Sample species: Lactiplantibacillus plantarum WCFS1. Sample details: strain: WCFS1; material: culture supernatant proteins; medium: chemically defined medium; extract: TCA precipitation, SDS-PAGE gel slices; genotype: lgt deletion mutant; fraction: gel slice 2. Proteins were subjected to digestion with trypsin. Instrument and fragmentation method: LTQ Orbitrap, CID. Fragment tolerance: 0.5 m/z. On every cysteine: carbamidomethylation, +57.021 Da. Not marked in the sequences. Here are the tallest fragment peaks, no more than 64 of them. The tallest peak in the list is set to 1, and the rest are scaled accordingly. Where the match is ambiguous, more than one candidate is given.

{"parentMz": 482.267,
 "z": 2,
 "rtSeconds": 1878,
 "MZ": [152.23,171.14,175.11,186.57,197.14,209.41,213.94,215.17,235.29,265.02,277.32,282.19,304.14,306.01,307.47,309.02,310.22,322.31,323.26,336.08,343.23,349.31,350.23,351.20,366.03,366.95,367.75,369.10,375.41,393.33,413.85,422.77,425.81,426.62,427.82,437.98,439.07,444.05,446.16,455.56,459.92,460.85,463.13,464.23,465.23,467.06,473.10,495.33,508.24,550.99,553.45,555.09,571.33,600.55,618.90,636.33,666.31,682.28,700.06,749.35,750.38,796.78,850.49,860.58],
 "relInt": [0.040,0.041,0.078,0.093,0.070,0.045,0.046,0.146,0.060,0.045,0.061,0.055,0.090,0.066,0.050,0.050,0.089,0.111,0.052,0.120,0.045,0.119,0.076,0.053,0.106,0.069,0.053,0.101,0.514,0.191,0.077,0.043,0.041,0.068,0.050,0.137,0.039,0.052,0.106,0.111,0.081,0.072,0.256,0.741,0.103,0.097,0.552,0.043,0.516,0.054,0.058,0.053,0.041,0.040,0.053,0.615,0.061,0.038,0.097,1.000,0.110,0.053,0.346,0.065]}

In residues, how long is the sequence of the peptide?
Its length is 8 residues.

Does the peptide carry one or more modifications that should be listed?
No modifications to list.

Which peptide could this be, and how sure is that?
1. ITIQDAFR - 99%

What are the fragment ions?
y(1): 175.11
b(2)-H2O: 197.14
b(2): 215.17
y(2)-H2O: 304.14
b(3)-H2O: 310.22
y(2): 322.31
y(6)²⁺: 375.41
y(3): 393.33
y(7)²⁺: 425.81
p-H2O²⁺: 473.10
y(4): 508.24
b(5): 571.33
y(5): 636.33
y(6): 749.35
y(6)+i: 750.38
y(7): 850.49

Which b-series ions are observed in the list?
b2 and b5.

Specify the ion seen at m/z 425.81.
m/z 425.81 is assigned as y(7)²⁺, that is, the last 7 residues (TIQDAFR), charge 2+.

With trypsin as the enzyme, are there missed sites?
No missed cleavages.

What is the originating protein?
Cell wall hydrolase/muramidase (acm2, F9URD9), residues 316 to 323.